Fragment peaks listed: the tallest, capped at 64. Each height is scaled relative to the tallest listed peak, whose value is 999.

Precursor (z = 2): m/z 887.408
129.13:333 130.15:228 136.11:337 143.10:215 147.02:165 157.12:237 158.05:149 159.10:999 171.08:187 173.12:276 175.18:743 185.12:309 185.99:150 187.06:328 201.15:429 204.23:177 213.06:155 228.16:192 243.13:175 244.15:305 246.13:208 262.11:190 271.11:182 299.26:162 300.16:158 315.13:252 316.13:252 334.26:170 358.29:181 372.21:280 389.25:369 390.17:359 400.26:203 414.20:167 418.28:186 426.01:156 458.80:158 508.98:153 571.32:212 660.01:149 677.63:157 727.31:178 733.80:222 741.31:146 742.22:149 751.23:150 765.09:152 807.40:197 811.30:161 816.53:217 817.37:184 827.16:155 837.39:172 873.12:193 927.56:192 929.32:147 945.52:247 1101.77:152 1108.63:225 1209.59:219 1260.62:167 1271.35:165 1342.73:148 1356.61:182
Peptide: SGSWFTYEGEQLGQGK - 99%
PTMs: none
Calculated mass: 1772.8006 Da
Share of listed intensity explained: 30%
Precursor neutral mass: 1772.801 Da
Fragment assignments: 159.10 [imm W], 389.25 [y4], 136.11 [imm Y], 129.13 [y1-H2O], 372.21 [y4-NH3], 945.52 [y9], 1108.63 [y10], 1209.59 [y11], 816.53 [y8], 400.26 [b4-H2O], 418.28 [b4], 1356.61 [y12], 204.23 [y2], 147.02 [y1], 811.30 [b7-H2O]

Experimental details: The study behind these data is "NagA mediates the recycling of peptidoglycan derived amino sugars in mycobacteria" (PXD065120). Sample organism: Mycolicibacterium smegmatis. Sample details: material: whole cells; medium: Middlebrook 7H9; time: mid-exponential phase (OD600 0.8); genotype: wild type. Proteolytic enzyme: trypsin. MS/MS acquired on Orbitrap Fusion. Low-resolution MS/MS; allow 0.5 m/z on fragment masses.